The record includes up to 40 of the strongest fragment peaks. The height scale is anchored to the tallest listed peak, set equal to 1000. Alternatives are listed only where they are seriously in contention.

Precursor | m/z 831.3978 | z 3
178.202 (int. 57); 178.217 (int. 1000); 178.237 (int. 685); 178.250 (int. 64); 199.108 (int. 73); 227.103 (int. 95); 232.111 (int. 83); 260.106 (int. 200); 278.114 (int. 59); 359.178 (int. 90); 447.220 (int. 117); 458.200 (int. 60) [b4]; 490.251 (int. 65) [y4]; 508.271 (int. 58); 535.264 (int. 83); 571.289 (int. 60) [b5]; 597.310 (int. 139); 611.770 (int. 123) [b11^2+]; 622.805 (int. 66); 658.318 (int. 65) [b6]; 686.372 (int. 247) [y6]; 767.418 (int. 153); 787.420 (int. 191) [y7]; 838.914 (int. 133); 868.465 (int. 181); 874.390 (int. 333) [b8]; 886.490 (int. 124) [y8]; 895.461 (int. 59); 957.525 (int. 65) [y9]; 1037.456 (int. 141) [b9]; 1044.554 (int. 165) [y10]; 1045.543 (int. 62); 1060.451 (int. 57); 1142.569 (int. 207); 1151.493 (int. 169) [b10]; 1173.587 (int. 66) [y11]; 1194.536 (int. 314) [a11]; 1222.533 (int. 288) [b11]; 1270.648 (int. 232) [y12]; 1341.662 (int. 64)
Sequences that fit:
- RGEDLSSEYNAPESAVTPVEVDK - 99%
PTMs: none
Chemical formula: C105H166N28O42
Monoisotopic mass: 2491.1714 Da
Mass error: +0.1 ppm
Share of listed intensity explained: 42%
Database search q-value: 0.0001
Observed mass: 2491.172 Da
Order not fixed by the main ion series: R1-D4, S7-E8, P18-V19, E20-K23

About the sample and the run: Sampled organism(s): Arabidopsis thaliana. The sample: strain: Col-0; method: IP-MS, 140 min gradient, Orbitrap. Cleaved with trypsin. Peptides were fragmented with HCD.